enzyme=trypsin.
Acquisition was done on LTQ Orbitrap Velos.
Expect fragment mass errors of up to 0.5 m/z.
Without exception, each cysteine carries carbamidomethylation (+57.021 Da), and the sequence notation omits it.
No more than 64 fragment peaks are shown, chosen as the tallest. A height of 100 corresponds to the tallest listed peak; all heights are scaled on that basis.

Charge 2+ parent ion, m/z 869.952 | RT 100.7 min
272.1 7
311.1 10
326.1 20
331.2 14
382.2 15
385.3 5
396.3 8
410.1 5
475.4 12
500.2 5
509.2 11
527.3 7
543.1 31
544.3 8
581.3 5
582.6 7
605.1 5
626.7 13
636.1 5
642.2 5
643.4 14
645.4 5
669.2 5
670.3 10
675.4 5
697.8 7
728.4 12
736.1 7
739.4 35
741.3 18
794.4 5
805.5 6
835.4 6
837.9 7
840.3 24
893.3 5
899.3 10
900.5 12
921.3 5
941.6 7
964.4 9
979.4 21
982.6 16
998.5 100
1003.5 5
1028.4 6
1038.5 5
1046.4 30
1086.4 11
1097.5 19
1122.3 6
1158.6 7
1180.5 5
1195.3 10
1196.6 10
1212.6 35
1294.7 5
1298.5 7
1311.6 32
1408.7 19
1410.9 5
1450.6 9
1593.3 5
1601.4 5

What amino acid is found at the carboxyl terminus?
That is lysine (K).

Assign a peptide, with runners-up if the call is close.
EGAAVVDVGTTPVPDPSK
Certainty: firm

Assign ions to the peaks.
| m/z | ion |
|---|---|
| 998.5 | y10 |
| 739.4 | y7 |
| 1212.6 | y12 |
| 1311.6 | y13 |
| 543.1 | y5 |
| 840.3 | y8 |
| 1408.7 | b15 |
| 1097.5 | y11 or b12 |
| 741.3 | b8 |
| 982.6 | b11-H2O |
| 331.2 | y3 |
| 509.2 | b6-H2O |
| 1196.6 | b13 |
| 311.1 | b4-H2O |
| 899.3 | b10 |
| 941.6 | y9 |
| 527.3 | b6 |
| 805.5 | y17(2+) |
| 410.1 | b5-H2O |
| 1294.7 | y13-NH3 |